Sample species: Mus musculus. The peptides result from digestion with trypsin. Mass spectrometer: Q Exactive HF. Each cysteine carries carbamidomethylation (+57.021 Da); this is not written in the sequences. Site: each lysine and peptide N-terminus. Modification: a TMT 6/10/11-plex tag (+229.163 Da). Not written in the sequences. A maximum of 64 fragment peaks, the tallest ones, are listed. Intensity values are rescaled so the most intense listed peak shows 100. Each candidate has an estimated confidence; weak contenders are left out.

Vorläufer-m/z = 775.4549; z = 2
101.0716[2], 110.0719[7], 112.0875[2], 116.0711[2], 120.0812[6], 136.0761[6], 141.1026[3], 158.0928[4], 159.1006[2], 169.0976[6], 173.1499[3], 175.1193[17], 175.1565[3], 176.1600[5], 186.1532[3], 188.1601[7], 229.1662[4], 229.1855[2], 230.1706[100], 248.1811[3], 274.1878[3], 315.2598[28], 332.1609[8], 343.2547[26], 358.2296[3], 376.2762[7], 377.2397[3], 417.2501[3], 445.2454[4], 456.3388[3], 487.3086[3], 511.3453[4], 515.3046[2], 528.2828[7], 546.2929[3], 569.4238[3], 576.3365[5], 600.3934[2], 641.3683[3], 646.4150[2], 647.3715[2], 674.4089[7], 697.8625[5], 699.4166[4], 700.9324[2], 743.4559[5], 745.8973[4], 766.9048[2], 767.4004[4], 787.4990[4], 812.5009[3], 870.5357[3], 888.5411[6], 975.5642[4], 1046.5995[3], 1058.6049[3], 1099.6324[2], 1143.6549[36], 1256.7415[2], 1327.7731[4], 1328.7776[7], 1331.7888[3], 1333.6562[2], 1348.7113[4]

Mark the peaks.
175.1193 = y1, 274.1878 = y2, 343.2547 = b1, 511.3453 = b3, 674.4089 = b4, 787.4990 = b5, 888.5411 = b6, 158.0928 = y1-NH3, 699.4166 = y6-CH4SO, 812.5009 = y7-CH4SO, 975.5642 = y8-CH4SO, 1046.5995 = y9-CH4SO, 1143.6549 = y10-CH4SO, 870.5357 = b6-H2O, 315.2598 = a1, 646.4150 = a4, 743.4559 = prec-CH4SO 2+, 332.1609 = int PAY, 445.2454 = int PAYL, 546.2929 = int PAYLT, 101.0716 = imm(Q), 112.0875 = imm(R-NH3), 136.0761 = imm(Y), 230.1706 = whole tag

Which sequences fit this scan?
LPAYLTIQM(ox)VR, 0.99